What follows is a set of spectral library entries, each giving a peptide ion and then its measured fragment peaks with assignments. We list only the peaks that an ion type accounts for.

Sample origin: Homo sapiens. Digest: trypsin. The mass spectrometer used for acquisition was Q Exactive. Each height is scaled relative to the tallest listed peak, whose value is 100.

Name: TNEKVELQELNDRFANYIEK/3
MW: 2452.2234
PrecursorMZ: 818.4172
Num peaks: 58
101.072 8 Q immonium
102.056 12 E immonium
120.081 16 F immonium
129.102 84 y1-H2O
130.086 30 y1-NH3
136.076 65 Y immonium
147.113 44 y1
199.071 13 b2-NH3
201.123 8 int VE-CO
216.098 66 b2
229.118 9 int VE
242.151 8 int LQ
244.093 14 int NE
258.145 68 y2-H2O
276.156 47 y2
327.129 6 b3-H2O
328.114 10 b3-NH3
345.141 39 b3
357.213 8 int EKV
371.191 6 int ELQ
389.240 13 y3
456.210 8 b4-NH3
473.235 12 b4
520.780 12 y8^2
552.299 9 y4
554.295 18 b5-H2O
572.304 25 b5
683.336 10 b6-H2O
691.856 10 y11^2
701.349 7 b6
703.704 15 y17^3
756.378 12 y12^2
784.732 6 y19^3
785.065 11 y19^3 isotope
811.899 8 y13-NH3^2
812.407 15 precursor-H2O^3
814.427 8 b7
820.410 21 y13^2
876.946 27 y14^2
884.450 7 y7
894.453 7 b15^2
932.467 8 y15-H2O^2
932.966 11 y15-NH3^2
941.470 80 y15^2
942.961 7 b16-NH3^2
951.475 31 b16^2
981.998 12 y16-H2O^2
991.005 100 y16^2
1024.497 11 b17-NH3^2
1033.004 21 b17^2
1040.547 6 y8
1046.543 8 y17-NH3^2
1055.055 25 y17^2
1055.558 42 y17^2 isotope
1111.066 10 y18-NH3^2
1119.578 14 y18^2
1120.072 24 y18^2 isotope
1639.798 6 y13
Match confidence: 0.99

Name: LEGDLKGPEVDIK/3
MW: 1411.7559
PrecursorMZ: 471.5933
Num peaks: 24
102.055 24 E immonium
129.102 100 y1-H2O
130.087 21 y1-NH3
147.113 51 y1
215.139 50 a2
242.187 17 y2-H2O
243.134 20 b2
260.197 67 y2
284.124 6 int GPE
299.207 4 int LKG
302.098 7 int EGD
375.223 9 y3
383.192 9 int GPEV
441.199 6 int PEVD
443.257 10 y8^2
474.291 7 y4
499.799 8 y9^2
585.821 6 y11^2
641.342 8 y12-H2O^2
650.346 8 y12^2
700.393 9 y6
739.402 10 y7-H2O
757.409 49 y7
885.503 15 y8
Match confidence: 0.98

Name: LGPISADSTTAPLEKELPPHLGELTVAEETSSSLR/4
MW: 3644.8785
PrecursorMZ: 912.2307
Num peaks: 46
110.072 9 H immonium
127.087 10 int GP-CO
155.082 23 int GP
171.113 9 b2
175.119 8 y1
183.149 100 int PI-CO
201.124 8 int IS
211.144 20 int PI
240.171 13 a3
243.134 7 int LE
268.166 32 b3
272.161 6 int ISA
298.176 11 int PIS
340.187 6 int PLE
353.254 28 a4
381.250 5 b4
401.204 6 int GELT
462.268 7 y4
468.283 8 b5
549.300 13 y5
650.349 27 y6
710.410 13 int PLEKEL
864.946 9 y16^2
908.432 36 y8
952.996 6 y18-H2O^2
961.995 59 y18^2
979.469 63 y9
998.190 9 y28^3
1018.533 8 y19^2
1036.527 14 y29^3
1060.211 7 y30^3
1060.542 16 y30^3 isotope
1074.554 5 y20-NH3^2
1078.539 31 y10
1089.220 37 y31^3
1147.107 10 y21^2
1179.585 35 y11
1211.634 5 y22^2
1292.669 16 y12
1308.193 6 y24-NH3^2
1316.698 36 y24^2
1352.218 6 y25^2
1352.722 13 y25^2 isotope
1478.738 23 y14
1591.814 10 y15
1922.980 10 y18
Match confidence: 0.99